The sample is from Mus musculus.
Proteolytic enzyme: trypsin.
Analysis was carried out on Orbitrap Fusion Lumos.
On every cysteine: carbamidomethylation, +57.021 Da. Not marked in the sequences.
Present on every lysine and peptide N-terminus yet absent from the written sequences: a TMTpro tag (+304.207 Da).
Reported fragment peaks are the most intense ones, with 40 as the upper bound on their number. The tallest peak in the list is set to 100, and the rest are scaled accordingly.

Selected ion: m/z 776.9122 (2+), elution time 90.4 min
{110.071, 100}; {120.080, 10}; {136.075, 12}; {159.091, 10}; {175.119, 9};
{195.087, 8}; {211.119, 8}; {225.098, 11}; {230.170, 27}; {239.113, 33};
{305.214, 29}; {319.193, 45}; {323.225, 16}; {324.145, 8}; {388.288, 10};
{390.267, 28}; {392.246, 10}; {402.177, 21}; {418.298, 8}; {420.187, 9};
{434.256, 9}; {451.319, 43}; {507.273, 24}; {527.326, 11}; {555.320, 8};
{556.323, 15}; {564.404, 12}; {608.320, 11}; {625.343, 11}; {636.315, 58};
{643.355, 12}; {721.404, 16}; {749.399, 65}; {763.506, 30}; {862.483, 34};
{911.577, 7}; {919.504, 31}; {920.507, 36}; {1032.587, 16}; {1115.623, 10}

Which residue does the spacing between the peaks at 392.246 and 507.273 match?
The separation is 115.027, consistent with aspartate (D) at residue mass 115.027.

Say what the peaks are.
{"y3": 420.19, "b1": 392.25, "b2": 507.27, "b3": 636.32, "b4": 749.40, "b5": 862.48, "b6": 919.50, "b7": 1032.59, "y3-H2O": 402.18, "b8-H2O": 1115.62, "a3": 608.32, "a4": 721.40, "internal TH-CO": 211.12, "internal TH": 239.11, "imm H": 110.07, "imm Y": 136.08, "whole tag": 305.21, "b6 isotope": 920.51}

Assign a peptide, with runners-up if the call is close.
1. SDELLGLTHTY (firm, 99%)

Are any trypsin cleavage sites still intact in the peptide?
No.

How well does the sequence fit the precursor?
The error is -0.4 ppm, given a calculated m/z of 776.9125.

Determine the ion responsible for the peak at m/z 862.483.
Peak m/z 862.483 -> b5: the first 5 residues (SDELL), charge 1+.